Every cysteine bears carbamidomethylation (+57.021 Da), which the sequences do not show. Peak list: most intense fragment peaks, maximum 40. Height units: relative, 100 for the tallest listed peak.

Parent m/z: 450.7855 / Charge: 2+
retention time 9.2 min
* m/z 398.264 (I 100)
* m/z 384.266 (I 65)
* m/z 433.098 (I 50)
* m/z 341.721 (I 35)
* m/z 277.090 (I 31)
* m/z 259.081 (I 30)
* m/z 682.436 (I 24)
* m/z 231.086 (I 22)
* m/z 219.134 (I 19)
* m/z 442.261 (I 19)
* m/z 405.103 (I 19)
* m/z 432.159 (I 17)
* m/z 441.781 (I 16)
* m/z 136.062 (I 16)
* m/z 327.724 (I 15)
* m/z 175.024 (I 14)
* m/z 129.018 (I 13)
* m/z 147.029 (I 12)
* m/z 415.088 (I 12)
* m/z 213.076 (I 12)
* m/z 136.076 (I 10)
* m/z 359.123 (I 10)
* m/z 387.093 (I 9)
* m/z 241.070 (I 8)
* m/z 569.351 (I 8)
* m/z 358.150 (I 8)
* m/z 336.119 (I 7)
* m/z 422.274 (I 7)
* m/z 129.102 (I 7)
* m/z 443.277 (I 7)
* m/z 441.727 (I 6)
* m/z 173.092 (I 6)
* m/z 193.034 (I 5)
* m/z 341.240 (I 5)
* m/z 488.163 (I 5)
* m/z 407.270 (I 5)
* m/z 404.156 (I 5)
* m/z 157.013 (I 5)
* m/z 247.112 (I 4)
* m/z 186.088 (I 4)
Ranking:
  GGAKRVIIS	confident, 99%
Modified residues: none | Chemical formula: C39H73N13O11 | Theoretical neutral mass: 899.5553 Da | Error: +1.3 ppm | Intensity explained: 42% | Protein's organism: Homo sapiens
Ion assignments:
* m/z 398.264 (I 100) <b8++>
* m/z 384.266 (I 65) <int(KRV)>
* m/z 433.098 (I 50) <?>
* m/z 341.721 (I 35) <b7++>
* m/z 277.090 (I 31) <?>
* m/z 259.081 (I 30) <?>
* m/z 682.436 (I 24) <b7>
* m/z 231.086 (I 22) <?>
* m/z 219.134 (I 19) <y2>
* m/z 442.261 (I 19) <?>
* m/z 405.103 (I 19) <?>
* m/z 432.159 (I 17) <?>
* m/z 441.781 (I 16) <precursor-H2O++>
* m/z 136.062 (I 16) <?>
* m/z 327.724 (I 15) <?>
* m/z 175.024 (I 14) <?>
* m/z 129.018 (I 13) <?>
* m/z 147.029 (I 12) <?>
* m/z 415.088 (I 12) <?>
* m/z 213.076 (I 12) <?>
* m/z 136.076 (I 10) <?>
* m/z 359.123 (I 10) <?>
* m/z 387.093 (I 9) <?>
* m/z 241.070 (I 8) <?>
* m/z 569.351 (I 8) <b6>
* m/z 358.150 (I 8) <?>
* m/z 336.119 (I 7) <?>
* m/z 422.274 (I 7) <y8++>
* m/z 129.102 (I 7) <?>
* m/z 443.277 (I 7) <?>
* m/z 441.727 (I 6) <?>
* m/z 173.092 (I 6) <?>
* m/z 193.034 (I 5) <?>
* m/z 341.240 (I 5) <?>
* m/z 488.163 (I 5) <?>
* m/z 407.270 (I 5) <?>
* m/z 404.156 (I 5) <?>
* m/z 157.013 (I 5) <?>
* m/z 247.112 (I 4) <?>
* m/z 186.088 (I 4) <b3>

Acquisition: Taxon: Homo sapiens. The sample: strain: A375; material: melanoma cells; extract: MHC class I immunopeptides (mild acid elution); method: Orbitrap Astral, data dependent acquisition. Digestion: none; peptides measured without protease treatment. The fragmentation method was HCD.